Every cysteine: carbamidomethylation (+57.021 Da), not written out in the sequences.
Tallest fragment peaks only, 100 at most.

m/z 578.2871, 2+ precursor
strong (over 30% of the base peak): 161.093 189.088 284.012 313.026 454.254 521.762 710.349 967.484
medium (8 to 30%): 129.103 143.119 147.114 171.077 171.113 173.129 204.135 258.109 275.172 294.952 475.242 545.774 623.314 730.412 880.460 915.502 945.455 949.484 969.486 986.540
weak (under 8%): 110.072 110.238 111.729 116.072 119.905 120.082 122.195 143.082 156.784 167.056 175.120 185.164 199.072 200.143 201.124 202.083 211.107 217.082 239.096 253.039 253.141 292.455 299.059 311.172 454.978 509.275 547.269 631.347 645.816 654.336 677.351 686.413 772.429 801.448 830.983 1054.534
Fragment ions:
immonium F 120.082
y1-H2O 129.103
y1 147.114
a2 161.093
b2-H2O 171.077
b2 189.088
y2 204.135
b3-H2O 258.109
y3 275.172
y10-H2O++ 475.242
y5 509.275
y6 623.314
y7 710.349
y9 880.460
y10-H2O 949.484
y10 967.484
y11 1054.534
Possible sequences:
1. TSSGLSNSFAGK (prob. 0.99)
Modified residues: none
Formula: C48H78N14O19
Calculated mass: 1154.5568 Da
Error: +2.5 ppm
Matched intensity: 42%

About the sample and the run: Material from Homo sapiens was analysed. The proteins had been digested by trypsin. Fragmentation type: HCD.